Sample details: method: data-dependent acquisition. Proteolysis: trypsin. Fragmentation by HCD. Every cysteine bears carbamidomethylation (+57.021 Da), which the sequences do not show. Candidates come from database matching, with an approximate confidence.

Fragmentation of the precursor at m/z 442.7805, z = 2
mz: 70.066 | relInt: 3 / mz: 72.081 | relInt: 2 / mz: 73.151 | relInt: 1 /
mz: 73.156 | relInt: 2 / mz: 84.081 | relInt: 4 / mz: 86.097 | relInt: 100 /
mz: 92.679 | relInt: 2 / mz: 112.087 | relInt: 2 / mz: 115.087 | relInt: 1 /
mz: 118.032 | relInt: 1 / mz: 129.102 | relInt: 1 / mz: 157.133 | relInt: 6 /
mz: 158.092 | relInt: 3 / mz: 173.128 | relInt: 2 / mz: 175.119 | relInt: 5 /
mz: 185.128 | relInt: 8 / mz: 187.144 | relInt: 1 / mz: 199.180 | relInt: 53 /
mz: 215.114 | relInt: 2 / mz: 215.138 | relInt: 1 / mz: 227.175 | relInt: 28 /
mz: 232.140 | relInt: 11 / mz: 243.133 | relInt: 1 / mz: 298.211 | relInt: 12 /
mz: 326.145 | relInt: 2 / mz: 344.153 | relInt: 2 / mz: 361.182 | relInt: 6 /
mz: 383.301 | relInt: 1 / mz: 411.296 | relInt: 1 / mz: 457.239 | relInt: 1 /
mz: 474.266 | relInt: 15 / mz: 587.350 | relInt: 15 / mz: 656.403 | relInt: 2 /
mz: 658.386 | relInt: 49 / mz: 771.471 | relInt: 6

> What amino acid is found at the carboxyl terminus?
Arginine, i.e. R.

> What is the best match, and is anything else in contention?
LLALLEGR, almost certain

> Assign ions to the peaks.
y(1) 175.119
y(2) 232.140
y(3) 361.182
y(4) 474.266
y(5) 587.350
y(6) 658.386
y(7) 771.471
b(2) 227.175
b(3) 298.211
b(4) 411.296
y(1)-NH3 158.092
y(2)-NH3 215.114
y(3)-NH3 344.153
y(4)-NH3 457.239
a(2) 199.180
a(4) 383.301
LA-CO internal 157.133
LA internal 185.128
LE-CO internal 215.138
LE internal 243.133
imm(L/I) 86.097
imm(R-NH3) 112.087

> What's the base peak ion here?
Assignment for m/z 86.097: imm(L/I), i.e. the immonium ion of leucine or isoleucine.

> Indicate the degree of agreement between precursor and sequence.
The calculated m/z comes out at 442.7818, for an error of -3.0 ppm.

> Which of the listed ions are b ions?
b2, b3 and b4.

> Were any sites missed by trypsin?
There are none.